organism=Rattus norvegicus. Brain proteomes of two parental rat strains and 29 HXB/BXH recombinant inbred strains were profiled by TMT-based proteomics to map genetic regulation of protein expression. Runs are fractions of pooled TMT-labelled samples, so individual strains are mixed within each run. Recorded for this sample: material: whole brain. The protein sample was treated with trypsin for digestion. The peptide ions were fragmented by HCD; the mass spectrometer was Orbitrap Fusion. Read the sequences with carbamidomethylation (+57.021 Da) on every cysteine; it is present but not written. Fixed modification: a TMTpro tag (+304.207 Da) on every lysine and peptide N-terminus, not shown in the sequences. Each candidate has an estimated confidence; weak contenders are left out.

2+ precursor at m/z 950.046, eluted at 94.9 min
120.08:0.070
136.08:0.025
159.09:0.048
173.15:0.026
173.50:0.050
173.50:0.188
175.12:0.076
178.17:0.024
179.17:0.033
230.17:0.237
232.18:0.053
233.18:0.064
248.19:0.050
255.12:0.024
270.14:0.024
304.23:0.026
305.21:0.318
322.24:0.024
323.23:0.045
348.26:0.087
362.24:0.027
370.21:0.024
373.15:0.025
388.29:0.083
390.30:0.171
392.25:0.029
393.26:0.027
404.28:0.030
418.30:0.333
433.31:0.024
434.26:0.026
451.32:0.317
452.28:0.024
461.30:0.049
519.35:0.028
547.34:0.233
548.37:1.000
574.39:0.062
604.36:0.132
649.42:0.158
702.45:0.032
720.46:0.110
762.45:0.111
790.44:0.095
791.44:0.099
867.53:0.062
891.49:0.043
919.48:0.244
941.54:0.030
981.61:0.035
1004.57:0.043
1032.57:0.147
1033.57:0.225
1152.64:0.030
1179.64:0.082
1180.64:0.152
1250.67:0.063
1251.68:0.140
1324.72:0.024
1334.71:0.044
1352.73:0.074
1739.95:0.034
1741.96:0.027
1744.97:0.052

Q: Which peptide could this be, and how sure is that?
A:
* LEGWELFATPK, near certain, 99%

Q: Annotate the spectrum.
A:
451.32: y1
548.37: y2
649.42: y3
720.46: y4
867.53: y5
418.30: b1
547.34: b2
604.36: b3
790.44: b4
919.48: b5
1032.57: b6
1179.64: b7
1250.67: b8
433.31: y1-18
702.45: y4-18
390.30: a1
519.35: a2
762.45: a4
891.49: a5
1004.57: a6
941.54: p-17^2
270.14: internal ATP
373.15: internal EGW
120.08: Imm-F
159.09: Imm-W
305.21: whole tag

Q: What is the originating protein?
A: NADH dehydrogenase [ubiquinone] 1 alpha subcomplex subunit 11 (Ndufa11, Q80W89), residues 130 to 140.

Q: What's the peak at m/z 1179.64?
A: The annotation at m/z 1179.64 is b7, which stands for the first 7 residues (LEGWELF), charge 1+.

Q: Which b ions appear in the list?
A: b1, b2, b3, b4, b5, b6, b7 and b8.